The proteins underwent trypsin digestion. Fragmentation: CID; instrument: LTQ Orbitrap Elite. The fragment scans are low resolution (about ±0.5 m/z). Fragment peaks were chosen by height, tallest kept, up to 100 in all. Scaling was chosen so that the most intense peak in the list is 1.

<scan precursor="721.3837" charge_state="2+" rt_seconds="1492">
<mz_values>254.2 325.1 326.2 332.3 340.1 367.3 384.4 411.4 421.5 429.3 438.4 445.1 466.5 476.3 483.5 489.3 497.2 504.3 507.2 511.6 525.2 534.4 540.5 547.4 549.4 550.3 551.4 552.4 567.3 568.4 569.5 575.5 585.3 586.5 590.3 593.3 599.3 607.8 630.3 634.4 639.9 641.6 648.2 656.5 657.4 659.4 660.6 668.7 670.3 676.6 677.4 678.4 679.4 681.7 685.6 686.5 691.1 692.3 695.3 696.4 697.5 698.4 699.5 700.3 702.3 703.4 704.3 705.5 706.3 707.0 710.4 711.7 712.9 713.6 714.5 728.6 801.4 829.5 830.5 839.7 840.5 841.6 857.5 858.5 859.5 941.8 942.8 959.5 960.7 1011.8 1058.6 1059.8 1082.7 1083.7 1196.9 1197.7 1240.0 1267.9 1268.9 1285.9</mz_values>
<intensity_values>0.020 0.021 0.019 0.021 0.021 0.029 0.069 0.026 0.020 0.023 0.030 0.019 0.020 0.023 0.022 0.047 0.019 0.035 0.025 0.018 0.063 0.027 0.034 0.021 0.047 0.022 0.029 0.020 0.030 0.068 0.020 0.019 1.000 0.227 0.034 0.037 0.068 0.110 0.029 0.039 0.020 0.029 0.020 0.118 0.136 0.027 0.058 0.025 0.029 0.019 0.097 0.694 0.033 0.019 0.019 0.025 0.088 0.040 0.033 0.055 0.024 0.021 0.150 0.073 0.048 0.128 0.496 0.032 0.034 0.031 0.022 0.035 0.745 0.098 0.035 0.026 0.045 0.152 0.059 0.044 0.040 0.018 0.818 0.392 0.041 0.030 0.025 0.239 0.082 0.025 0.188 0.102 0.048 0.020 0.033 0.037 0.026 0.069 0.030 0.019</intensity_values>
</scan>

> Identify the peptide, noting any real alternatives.
INRVTGSEPGANAR
Confidence: 99%

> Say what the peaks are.
367.3 b3-17; 384.4 b3; 483.5 b4; 568.4 y6-17; 569.5 y6-17+i; 585.3 y6; 586.5 y6+i; 607.8 y12^2; 696.4 y7-18; 710.4 b7-18; 712.9 precursor-18^2; 728.6 b7; 801.4 y8; 829.5 a8; 857.5 b8; 858.5 y9; 859.5 y9+i; 959.5 y10; 960.7 y10+i; 1058.6 y11; 1059.8 y11+i; 1082.7 b11; 1083.7 b11+i; 1197.7 y12-17

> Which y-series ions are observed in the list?
y6, y8, y9, y10, y11 and y12.